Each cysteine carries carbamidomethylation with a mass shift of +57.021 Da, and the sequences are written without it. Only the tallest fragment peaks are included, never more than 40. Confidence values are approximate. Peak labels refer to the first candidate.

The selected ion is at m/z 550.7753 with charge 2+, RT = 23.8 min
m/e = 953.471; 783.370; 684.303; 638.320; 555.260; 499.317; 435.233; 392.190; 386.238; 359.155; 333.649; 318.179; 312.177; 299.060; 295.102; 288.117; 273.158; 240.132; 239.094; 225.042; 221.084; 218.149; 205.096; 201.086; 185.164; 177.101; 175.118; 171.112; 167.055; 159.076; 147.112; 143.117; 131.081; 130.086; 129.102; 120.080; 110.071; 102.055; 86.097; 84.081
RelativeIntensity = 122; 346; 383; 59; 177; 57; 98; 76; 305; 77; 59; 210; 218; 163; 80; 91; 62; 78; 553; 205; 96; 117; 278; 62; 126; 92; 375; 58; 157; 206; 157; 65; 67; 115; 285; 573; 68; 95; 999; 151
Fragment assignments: 175.12 [y1]; 312.18 [y2]; 555.26 [y4]; 684.30 [y5]; 783.37 [y6]; 392.19 [y6++]; 953.47 [y8]; 205.10 [b2]; 318.18 [b3]; 333.65 [y5-H2O++]; 177.10 [a2]; 143.12 [GL-CO internal]; 171.11 [GL internal]; 86.10 [imm. L/I]; 102.06 [imm. E]; 110.07 [imm. H]; 120.08 [imm. F]
Proposed sequence: FGLVENEHR
Certainty: confident
Alternatives: n/a
Elemental formula: C48H73N15O15
Explained intensity: 55%
Bond coverage: 7 of 8
Protein match: Putative aminotransferase, PLP-dependent (yfdZ, A0A0K2GIQ6)
Residues: 371-379

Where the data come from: The analysed material came from Nitrospira moscoviensis. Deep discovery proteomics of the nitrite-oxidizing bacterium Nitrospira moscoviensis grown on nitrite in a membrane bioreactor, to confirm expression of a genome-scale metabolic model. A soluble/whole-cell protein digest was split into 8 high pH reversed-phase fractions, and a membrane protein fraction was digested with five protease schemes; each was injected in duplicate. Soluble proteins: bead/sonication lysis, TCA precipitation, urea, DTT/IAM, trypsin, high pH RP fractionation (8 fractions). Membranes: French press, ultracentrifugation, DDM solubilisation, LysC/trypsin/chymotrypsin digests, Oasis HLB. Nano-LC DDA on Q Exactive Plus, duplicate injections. The sample: run type: fraction series; strain: M-1; genome: NZ_CP011801.1; material: cells; medium: NOB mineral salts medium with nitrite; setting: membrane bioreactor, steady state; extract: soluble protein fraction, high pH reversed-phase fractionated; fraction: high pH fraction 3. The protease used was trypsin.